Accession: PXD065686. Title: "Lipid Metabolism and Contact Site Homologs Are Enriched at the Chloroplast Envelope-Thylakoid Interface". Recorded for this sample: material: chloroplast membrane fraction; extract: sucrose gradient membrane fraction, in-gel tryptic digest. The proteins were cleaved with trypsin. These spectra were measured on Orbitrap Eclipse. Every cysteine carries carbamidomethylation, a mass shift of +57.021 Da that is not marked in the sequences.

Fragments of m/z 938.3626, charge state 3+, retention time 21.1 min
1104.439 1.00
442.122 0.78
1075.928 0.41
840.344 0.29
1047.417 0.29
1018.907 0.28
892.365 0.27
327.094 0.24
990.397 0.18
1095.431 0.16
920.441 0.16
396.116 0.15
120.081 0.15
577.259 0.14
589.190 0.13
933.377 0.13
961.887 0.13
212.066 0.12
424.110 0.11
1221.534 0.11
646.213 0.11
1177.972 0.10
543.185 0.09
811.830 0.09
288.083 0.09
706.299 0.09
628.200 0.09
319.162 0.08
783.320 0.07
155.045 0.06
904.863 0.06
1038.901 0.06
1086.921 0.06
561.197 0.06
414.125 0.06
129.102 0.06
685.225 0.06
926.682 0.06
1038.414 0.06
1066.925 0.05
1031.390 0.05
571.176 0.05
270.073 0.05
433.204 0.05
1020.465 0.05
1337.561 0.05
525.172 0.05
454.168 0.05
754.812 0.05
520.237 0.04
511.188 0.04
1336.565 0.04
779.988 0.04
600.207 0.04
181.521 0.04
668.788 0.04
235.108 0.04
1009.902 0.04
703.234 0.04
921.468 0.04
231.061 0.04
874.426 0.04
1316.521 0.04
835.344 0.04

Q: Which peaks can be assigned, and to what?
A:
1104.44 → y26++
442.12 → b5-NH3
1075.93 → y25++
840.34 → y18++
1047.42 → y24++
1018.91 → y23++
892.37 → y9
327.09 → b4-NH3
990.40 → y22++
1095.43 → y26-H2O++
120.08 → immonium F
577.26 → y6
589.19 → b6-NH3
933.38 → y20++
961.89 → y21++
212.07 → b3-NH3
1221.53 → y12
646.21 → b7-NH3
1177.97 → y27++
811.83 → y17++
288.08 → int GDD
706.30 → y7
319.16 → y3
783.32 → y16++
155.05 → b2-NH3
904.86 → y19++
1038.90 → y24-NH3++
129.10 → y1-H2O
1038.41 → y24-H2O++
1066.93 → y25-H2O++
433.20 → y4
1020.47 → y10
1337.56 → y13 isotope
754.81 → y15++
520.24 → y5
1336.57 → y13
668.79 → y13++
1009.90 → y23-H2O++
703.23 → b8-NH3
231.06 → int DD
835.34 → y8

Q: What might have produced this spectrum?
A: GNGDDFGGGGGGGEGGGGDDSNKGEEGSNGDK
Confidence: 0.99